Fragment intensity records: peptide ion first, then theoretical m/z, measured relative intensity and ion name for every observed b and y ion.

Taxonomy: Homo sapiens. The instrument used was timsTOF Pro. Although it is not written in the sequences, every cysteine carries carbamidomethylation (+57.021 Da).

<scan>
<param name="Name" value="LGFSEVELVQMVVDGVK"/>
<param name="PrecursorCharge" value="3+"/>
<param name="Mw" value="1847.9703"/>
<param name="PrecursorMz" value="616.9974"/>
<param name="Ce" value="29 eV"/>
<masses>374.207 418.230 487.771 517.298 534.256 616.366 633.324 747.407 762.367 875.451 875.466 974.519 974.534</masses>
<heights>1.000 0.447 0.616 0.163 0.401 0.314 0.372 0.337 0.535 0.285 0.390 0.773 0.477</heights>
<label>"y7++" "y4" "y9++" "y5" "b5" "y6" "b6" "y7" "b7" "b8" "y8" "b9" "y9"</label>
</scan>

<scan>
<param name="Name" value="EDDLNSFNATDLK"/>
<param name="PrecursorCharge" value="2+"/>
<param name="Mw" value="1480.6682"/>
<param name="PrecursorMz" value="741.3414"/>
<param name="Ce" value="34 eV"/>
<masses>245.077 260.197 360.104 375.224 473.188 476.271 547.309 587.231 661.352 674.263 808.420 821.331 895.452 935.374 1006.411 1009.495 1122.579 1222.486 1237.606 1335.570</masses>
<heights>0.348 0.504 1.000 0.416 0.476 0.516 0.736 0.576 0.908 0.244 0.680 0.036 0.612 0.408 0.252 0.800 0.364 0.356 0.488 0.176</heights>
<label>"b2" "y2" "b3" "y3" "b4" "y4" "y5" "b5" "y6" "b6" "y7" "b7" "y8" "b8" "b9" "y9" "y10" "b11" "y11" "b12"</label>
</scan>

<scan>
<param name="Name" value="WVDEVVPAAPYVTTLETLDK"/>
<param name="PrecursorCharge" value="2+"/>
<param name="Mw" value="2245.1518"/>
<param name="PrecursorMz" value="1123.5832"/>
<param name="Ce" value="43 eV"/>
<masses>476.271 530.225 629.293 718.398 728.361 819.446 825.414 896.451 920.494 967.488 1019.562 1064.541 1279.678 1518.805</masses>
<heights>0.813 1.000 0.415 0.382 0.724 0.317 0.895 0.659 0.325 0.634 0.715 0.342 0.398 0.073</heights>
<label>"y4" "b4" "b5" "y6" "b6" "y7" "b7" "b8" "y8" "b9" "y9" "b10" "y11" "y14"</label>
</scan>

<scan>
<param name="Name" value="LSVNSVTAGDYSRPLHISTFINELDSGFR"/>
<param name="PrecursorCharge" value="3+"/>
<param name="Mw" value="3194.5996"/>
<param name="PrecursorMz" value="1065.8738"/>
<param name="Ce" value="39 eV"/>
<masses>600.335 694.352 937.437 1298.643 1447.718</masses>
<heights>1.000 0.969 0.569 0.323 0.584</heights>
<label>"b6" "y6" "y8" "y23++" "b14"</label>
</scan>

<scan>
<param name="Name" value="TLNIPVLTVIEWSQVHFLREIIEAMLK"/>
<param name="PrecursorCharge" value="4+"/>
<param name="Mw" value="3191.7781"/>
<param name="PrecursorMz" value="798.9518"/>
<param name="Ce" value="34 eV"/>
<masses>329.182 442.266 462.274 539.319 551.818 638.387 1064.671 1065.064 1121.606 1171.141 1278.206</masses>
<heights>0.939 0.756 0.824 0.427 0.618 0.427 0.405 0.542 0.405 1.000 0.733</heights>
<label>"b3" "b4" "y4" "b5" "y9++" "b6" "b10" "y17++" "y18++" "y19++" "y21++"</label>
</scan>

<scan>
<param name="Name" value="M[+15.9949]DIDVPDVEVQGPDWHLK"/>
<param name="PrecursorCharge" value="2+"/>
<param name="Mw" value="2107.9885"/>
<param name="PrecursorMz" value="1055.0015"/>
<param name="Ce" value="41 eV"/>
<masses>376.154 491.181 583.335 590.249 687.302 795.415 852.436 901.397 1079.563 1519.754</masses>
<heights>1.000 0.488 0.678 0.942 0.331 0.884 0.463 0.306 0.620 0.083</heights>
<label>"b3" "b4" "y4" "b5" "b6" "y6" "y7" "b8" "y9" "y13"</label>
</scan>

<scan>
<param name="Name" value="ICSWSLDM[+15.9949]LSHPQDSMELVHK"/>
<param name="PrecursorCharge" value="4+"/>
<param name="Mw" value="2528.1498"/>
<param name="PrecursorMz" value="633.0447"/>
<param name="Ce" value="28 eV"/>
<masses>274.122 361.154 383.240 496.324 592.292 625.367 634.265 704.338 747.349 756.407 760.880 834.398 843.439 862.376 891.911 948.453 958.466 991.969 1009.412 1085.009 1086.525 1183.578</masses>
<heights>0.650 0.710 0.420 0.405 0.280 0.380 0.560 0.815 0.475 0.430 0.535 0.540 0.315 0.465 1.000 0.295 0.520 0.425 0.350 0.565 0.250 0.520</heights>
<label>"b2" "b3" "y3" "y4" "y10++" "y5" "b5" "y12++" "b6" "y6" "y13++" "y14++" "y7" "b7" "y15++" "y16++" "y8" "y17++" "b8" "y18++" "y9" "y10"</label>
</scan>

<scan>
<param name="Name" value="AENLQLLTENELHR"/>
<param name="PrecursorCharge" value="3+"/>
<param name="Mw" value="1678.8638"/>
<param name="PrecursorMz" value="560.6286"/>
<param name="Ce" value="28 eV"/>
<masses>201.087 312.178 315.130 334.677 425.262 428.214 449.723 506.265 554.305 556.273 562.807 626.836 668.347 669.357 683.378 740.399 782.441 797.390 804.921 898.438 1011.522 1012.531 1124.606 1126.574 1252.664</masses>
<heights>0.578 0.313 0.673 0.436 0.541 0.218 0.536 0.555 0.242 0.232 0.479 0.697 0.678 0.379 0.625 0.450 0.237 0.787 0.521 0.450 1.000 0.327 0.460 0.336 0.251</heights>
<label>"b2" "y2" "b3" "y5++" "y3" "b4" "y7++" "y8++" "y4" "b5" "y9++" "y10++" "y5" "b6" "y11++" "y12++" "b7" "y6" "y13++" "y7" "y8" "b9" "y9" "b10" "y10"</label>
</scan>

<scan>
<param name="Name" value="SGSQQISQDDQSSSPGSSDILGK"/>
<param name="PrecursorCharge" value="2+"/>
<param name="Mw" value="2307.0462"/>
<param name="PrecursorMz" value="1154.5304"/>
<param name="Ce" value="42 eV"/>
<masses>360.151 601.294 873.468 1046.438 1261.529</masses>
<heights>0.634 0.731 0.398 1.000 0.215</heights>
<label>"b4" "b6" "y9" "b10" "b12"</label>
</scan>

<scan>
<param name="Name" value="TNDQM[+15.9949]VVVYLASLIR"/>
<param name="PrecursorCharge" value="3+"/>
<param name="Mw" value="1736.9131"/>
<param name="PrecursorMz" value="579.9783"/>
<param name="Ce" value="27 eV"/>
<masses>331.125 401.287 459.183 488.319 559.356 606.219 672.440 705.287 804.356 835.504 903.424 934.572 1033.641 1066.487 1132.709</masses>
<heights>0.474 0.500 0.567 0.809 1.000 0.505 0.660 0.706 0.727 0.876 0.552 0.443 0.165 0.294 0.242</heights>
<label>"b3" "y3" "b4" "y4" "y5" "b5" "y6" "b6" "b7" "y7" "b8" "y8" "y9" "b9" "y10"</label>
</scan>